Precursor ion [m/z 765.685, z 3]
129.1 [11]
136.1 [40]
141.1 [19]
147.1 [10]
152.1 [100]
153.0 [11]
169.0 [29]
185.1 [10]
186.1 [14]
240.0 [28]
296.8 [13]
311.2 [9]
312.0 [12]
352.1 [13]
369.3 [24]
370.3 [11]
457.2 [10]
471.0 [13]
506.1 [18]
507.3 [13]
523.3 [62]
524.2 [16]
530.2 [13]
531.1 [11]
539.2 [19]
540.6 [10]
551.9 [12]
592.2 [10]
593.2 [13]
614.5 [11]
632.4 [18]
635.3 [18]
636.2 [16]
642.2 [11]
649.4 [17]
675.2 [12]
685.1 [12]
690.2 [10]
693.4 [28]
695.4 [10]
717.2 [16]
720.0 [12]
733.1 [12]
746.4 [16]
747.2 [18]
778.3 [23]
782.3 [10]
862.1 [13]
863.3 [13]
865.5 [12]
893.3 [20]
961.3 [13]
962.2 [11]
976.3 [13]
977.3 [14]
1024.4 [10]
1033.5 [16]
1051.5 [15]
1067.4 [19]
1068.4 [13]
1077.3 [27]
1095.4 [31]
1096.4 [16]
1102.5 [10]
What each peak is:
a1 129.1
Y immonium 136.1
y3²⁺ 185.1
y6-H3PO4²⁺ 296.8
y3 369.3
y5 523.3
y5 M+1 524.2
y6-H3PO4 592.2
b10²⁺ 632.4
b4 635.3
y6 690.2
precursor-H3PO4³⁺ 733.1
b6 893.3
y9 961.3
b7-H2O 976.3
b7-NH3 977.3
a8 1067.4
b8 1095.4
b8 M+1 1096.4
Peptide call: RYWEEETTPAAVATS[+79.9663]PGPPR
How sure: 0.98
Intensity explained: 33% | Cleavages seen: 8 of 19 | From protein: WD repeat-containing protein 46 (Wdr46, Q9Z0H1) | Neutral mass: 2294.033 Da | Residues the ladder does not order: R1-E4, P9-A10, V12-T14, P16-G17, P18-R20

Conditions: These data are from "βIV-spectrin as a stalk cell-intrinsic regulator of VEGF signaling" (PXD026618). The sample was sourced from Mus musculus. Sample details: material: endothelial cells; extract: phosphopeptide enrichment, Fe-NTA. Instrument used: Orbitrap Fusion Lumos. Fragment tolerance: 0.5 m/z.